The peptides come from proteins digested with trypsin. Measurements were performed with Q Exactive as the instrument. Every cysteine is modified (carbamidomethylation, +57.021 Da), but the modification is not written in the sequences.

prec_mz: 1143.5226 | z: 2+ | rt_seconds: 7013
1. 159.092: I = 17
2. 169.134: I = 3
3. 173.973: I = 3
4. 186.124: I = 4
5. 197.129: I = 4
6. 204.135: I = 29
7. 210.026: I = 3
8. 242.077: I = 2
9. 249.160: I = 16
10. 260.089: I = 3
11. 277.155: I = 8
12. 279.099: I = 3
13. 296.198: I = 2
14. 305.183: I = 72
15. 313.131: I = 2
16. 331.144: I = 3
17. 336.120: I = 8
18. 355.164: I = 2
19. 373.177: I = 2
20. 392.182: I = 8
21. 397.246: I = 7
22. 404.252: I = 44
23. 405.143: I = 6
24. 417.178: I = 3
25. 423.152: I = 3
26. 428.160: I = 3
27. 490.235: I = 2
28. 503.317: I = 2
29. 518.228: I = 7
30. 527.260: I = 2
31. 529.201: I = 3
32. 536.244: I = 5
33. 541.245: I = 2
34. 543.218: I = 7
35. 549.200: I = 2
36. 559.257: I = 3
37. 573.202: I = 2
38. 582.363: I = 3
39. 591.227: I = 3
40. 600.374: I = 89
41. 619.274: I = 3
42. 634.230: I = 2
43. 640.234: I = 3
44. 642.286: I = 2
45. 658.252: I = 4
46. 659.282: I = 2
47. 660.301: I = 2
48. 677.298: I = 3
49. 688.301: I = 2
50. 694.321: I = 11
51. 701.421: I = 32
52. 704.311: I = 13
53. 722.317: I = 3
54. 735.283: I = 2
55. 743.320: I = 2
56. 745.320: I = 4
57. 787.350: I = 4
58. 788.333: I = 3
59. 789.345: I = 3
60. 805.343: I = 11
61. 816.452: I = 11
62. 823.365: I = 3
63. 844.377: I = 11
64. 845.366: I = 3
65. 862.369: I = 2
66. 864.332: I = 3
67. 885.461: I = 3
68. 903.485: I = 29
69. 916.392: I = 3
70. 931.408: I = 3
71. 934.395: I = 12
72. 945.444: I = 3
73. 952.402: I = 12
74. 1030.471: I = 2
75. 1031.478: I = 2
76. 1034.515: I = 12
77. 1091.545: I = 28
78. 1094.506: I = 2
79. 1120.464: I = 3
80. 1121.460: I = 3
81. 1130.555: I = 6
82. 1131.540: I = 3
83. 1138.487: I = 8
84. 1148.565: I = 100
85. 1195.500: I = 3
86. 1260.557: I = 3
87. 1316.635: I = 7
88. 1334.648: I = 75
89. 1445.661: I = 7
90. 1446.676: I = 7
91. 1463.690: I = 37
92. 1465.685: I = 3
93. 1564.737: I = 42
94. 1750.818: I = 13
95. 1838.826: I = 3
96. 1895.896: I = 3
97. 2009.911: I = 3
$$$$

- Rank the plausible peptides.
  1) LYDGSWTEWGGMSDTPVVTGK [0.99]

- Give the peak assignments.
  Imm-W 159.092
int. PV-CO 169.134
y2-H2O 186.124
int. PV 197.129
y2 204.135
int. DGS-H2O 242.077
a2 249.160
int. DGS 260.089
b2 277.155
int. YD 279.099
int. PVV 296.198
y3 305.183
int. GSW-H2O 313.131
int. GSW 331.144
int. YDG 336.120
b3 392.182
int. TPVV 397.246
y4 404.252
int. WTE 417.178
int. YDGS 423.152
y5 503.317
b5-H2O 518.228
y6-H2O 582.363
y6 600.374
a6 694.321
y7 701.421
b6-H2O 704.311
b6 722.317
y8 816.452
b7 823.365
y9 903.485
b8-H2O 934.395
b8 952.402
y10 1034.515
y11 1091.545
y12-H2O 1130.555
y12-NH3 1131.540
b9 1138.487
y12 1148.565
b10 1195.500
y13-H2O 1316.635
y13 1334.648
y14 1463.690
y15 1564.737
y16 1750.818
y19 2009.911

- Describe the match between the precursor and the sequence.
  We calculate m/z 1143.5228, so the error is -0.2 ppm.

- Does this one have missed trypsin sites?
  Missed cleavages: none.

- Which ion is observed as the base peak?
  The ion observed at m/z 1148.565 is y12. It represents the last 12 residues (GGMSDTPVVTGK), charge 1+.